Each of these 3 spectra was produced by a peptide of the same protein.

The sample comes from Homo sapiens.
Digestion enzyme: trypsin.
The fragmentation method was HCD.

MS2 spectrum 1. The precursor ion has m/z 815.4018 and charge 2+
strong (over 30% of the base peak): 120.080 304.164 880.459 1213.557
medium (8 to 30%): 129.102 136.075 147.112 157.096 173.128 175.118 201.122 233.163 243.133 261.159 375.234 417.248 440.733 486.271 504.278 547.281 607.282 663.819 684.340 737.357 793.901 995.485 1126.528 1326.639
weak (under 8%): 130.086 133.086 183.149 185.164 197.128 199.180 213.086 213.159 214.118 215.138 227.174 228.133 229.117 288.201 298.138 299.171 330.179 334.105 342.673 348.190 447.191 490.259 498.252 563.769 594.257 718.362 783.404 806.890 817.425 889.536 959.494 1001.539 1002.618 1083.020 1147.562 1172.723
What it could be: {"[Carbamyl]-LFLSMDPVHGDISR": "98%"}
Ions assigned:
175.118  y1
375.234  y3
490.259  y4
547.281  y5
684.340  y6
783.404  y7
880.459  y8
440.733  y8++
995.485  y9
498.252  y9++
1126.528  y10
563.769  y10++
1213.557  y11
607.282  y11++
1326.639  y12
663.819  y12++
737.357  y13++
157.096  b1
304.164  b2
417.248  b3
504.278  b4
486.271  b4-H2O
129.102  a1
806.890  prec-NH3++
173.128  LS-CO internal
197.128  PV internal
201.122  LS internal
213.086  DP internal
229.117  DI internal
233.163  FL-CO internal
261.159  FL internal
330.179  FLS-H2O internal
334.105  SMD internal
348.190  FLS internal
447.191  LSMD internal
120.080  imm F

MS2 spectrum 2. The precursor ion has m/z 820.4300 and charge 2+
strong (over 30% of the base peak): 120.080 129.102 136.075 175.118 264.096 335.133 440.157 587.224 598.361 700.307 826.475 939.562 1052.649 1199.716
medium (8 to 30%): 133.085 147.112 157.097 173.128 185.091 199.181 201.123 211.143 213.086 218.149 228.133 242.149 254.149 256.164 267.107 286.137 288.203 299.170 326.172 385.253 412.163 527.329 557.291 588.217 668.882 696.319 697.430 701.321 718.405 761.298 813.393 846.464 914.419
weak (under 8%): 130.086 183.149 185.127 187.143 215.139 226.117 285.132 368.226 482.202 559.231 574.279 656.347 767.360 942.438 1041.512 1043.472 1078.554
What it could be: {"[Carbamyl]-MEHFLLEVAAAPLR": "99%"}
Ions assigned:
175.118  y1
288.203  y2
385.253  y3
527.329  y5
598.361  y6
697.430  y7
826.475  y8
939.562  y9
1052.649  y10
1199.716  y11
668.882  y12++
588.217  b4
701.321  b5
368.226  y3-NH3
183.149  PL-CO internal
211.143  PL internal
242.149  VAA internal
267.107  EH internal
285.132  HF internal
120.080  imm F

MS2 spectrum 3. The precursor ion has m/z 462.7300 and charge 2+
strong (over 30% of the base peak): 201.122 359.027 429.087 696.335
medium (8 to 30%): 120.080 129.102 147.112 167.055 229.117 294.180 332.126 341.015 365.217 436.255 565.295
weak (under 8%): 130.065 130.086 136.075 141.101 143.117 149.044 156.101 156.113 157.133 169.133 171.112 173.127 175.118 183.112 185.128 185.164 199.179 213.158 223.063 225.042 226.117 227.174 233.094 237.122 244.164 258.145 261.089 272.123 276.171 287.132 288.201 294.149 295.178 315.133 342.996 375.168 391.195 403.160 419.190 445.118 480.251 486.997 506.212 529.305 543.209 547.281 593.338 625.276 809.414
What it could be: {"DLMEAAFK": "90%"}
Ions assigned:
147.112  y1
294.180  y2
365.217  y3
436.255  y4
565.295  y5
696.335  y6
809.414  y7
229.117  b2
129.102  y1-H2O
130.086  y1-NH3
276.171  y2-H2O
547.281  y5-H2O
201.122  a2
233.094  ME-CO internal
261.089  ME internal
272.123  EAA internal
332.126  MEA internal
403.160  MEAA internal
419.190  EAAF internal
120.080  imm F

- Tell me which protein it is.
  Midasin (MDN1, Q9NU22).